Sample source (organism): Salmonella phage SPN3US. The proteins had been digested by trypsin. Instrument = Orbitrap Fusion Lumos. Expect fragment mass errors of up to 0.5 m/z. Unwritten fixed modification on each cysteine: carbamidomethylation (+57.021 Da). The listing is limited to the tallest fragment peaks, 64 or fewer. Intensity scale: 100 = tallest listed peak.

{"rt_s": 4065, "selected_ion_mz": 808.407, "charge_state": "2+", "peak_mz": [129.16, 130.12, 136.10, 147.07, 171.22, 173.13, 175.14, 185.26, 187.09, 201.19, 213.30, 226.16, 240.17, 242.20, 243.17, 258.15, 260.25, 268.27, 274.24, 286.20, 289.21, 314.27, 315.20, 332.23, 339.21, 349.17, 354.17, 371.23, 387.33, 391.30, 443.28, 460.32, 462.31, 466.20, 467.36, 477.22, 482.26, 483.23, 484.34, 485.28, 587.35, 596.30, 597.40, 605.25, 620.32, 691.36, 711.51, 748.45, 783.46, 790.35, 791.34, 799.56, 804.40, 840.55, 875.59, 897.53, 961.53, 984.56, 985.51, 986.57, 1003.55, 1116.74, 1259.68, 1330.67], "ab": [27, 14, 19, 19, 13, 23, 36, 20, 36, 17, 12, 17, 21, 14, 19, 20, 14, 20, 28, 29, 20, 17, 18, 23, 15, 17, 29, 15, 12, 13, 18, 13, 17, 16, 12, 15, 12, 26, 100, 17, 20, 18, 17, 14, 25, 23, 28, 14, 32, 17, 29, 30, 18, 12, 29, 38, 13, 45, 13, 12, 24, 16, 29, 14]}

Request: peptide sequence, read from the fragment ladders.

The neutral mass calculated from the precursor m/z 808.407 and charge 2+ is 1614.799 Da.

y ladder, starting at 19.018 for water plus a proton, read from the C-terminus:
y1 147.07: +128.05 = K/Q
y2 260.25: +113.18 = L/I
y3 391.30: +131.05 = M
y4 462.31: +71.01 = A
y6 691.36: +229.05 = a mass that would fit D + N, or K/Q + T
y7 804.40: +113.04 = L/I
y8 875.59: +71.19 = A
y9 1003.55: +127.96 = K/Q
y10 1116.74: +113.19 = L/I
Gap from the last y ion to MH+: 499.07 = a stretch that the mass alone does not identify

b-ion series, N-terminus onward, starting at 1.007 (a proton):
b2 243.17: +242.16 = a mass that would fit E + L/I, or K/Q + N
b3 371.23: +128.06 = K/Q

Across the two ladders, b 371.23 to the complement of y 1116.74: 128.84 = E

Together the steps give <242.16>(K/Q)EL(K/Q)AL<229.05>AML(K/Q), with each open stretch written as its mass. Each L may be isoleucine.

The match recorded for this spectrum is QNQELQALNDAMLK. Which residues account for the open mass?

- QN: calculated 242.102, observed 242.16
- ND: calculated 229.070, observed 229.05
Its calculated mass is 1614.804 Da, and the precursor gives 1614.799.

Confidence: 0.99
Ion assignments: [(147.07, "y1"), (260.25, "y2"), (391.30, "y3"), (462.31, "y4"), (691.36, "y6"), (804.40, "y7"), (875.59, "y8"), (1003.55, "y9"), (1116.74, "y10"), (243.17, "b2"), (371.23, "b3"), (129.16, "y1-H2O"), (242.20, "y2-H2O"), (226.16, "b2-NH3"), (354.17, "b3-NH3"), (482.26, "b4-H2O"), (483.23, "b4-NH3"), (596.30, "b5-NH3"), (897.53, "a8"), (799.56, "precursor-H2O²⁺")]